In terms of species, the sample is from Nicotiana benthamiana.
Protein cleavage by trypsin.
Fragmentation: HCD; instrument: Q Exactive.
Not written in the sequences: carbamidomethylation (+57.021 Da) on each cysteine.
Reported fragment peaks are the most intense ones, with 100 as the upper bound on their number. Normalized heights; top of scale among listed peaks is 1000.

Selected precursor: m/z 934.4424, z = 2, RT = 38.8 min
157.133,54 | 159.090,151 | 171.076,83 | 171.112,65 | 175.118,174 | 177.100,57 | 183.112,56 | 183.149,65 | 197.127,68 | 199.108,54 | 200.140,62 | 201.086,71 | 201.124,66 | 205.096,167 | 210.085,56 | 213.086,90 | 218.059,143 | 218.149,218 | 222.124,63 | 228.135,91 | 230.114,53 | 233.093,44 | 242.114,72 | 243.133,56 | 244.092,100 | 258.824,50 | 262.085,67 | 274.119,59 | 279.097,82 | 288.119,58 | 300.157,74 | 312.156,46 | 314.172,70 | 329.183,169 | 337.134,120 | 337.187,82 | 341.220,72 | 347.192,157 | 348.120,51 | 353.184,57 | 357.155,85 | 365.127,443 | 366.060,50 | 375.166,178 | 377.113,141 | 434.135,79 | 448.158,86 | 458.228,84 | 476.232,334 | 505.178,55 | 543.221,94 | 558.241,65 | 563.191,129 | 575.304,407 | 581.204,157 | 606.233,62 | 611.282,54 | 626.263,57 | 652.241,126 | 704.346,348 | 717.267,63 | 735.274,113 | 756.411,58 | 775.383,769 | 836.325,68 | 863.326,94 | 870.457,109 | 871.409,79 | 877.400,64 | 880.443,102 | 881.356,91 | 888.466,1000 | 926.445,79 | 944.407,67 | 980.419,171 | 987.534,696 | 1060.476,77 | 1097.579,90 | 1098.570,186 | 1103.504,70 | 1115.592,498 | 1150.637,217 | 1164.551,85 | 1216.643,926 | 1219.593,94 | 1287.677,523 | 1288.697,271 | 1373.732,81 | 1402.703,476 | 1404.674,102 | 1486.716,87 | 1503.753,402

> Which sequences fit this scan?
FGCTDATQVLAEVEEAK 0.99

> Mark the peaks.
888.466 -> y8; 1216.643 -> y11; 775.383 -> y7; 987.534 -> y9; 1287.677 -> y12; 1115.592 -> y10; 1402.703 -> y13; 365.127 -> b3; 575.304 -> y5; 1503.753 -> y14; 704.346 -> y6; 476.232 -> y4; 218.149 -> y2; 1098.570 -> y10-NH3; 980.419 -> b9; 329.183 -> y3-H2O; 205.096 -> b2; 581.204 -> b5; 347.192 -> y3; 218.059 -> GC internal; 377.113 -> CTD internal; 563.191 -> b5-H2O; 652.241 -> b6; 337.134 -> a3; 735.274 -> b7-H2O; 870.457 -> y8-H2O; 863.326 -> b8-H2O; 881.356 -> b8; 228.135 -> QV internal; 1097.579 -> y10-H2O; 1486.716 -> y14-NH3; 458.228 -> y4-H2O; 434.135 -> GCTD internal; 300.157 -> AEV internal; 341.220 -> QVL internal; 201.086 -> AE internal; 314.172 -> LAE internal; 262.085 -> CT internal; 201.124 -> y2-NH3; 200.140 -> y2-H2O; 288.119 -> TDA internal; 177.100 -> a2; 230.114 -> TQ internal

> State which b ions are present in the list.
b2, b3, b5, b6, b8 and b9.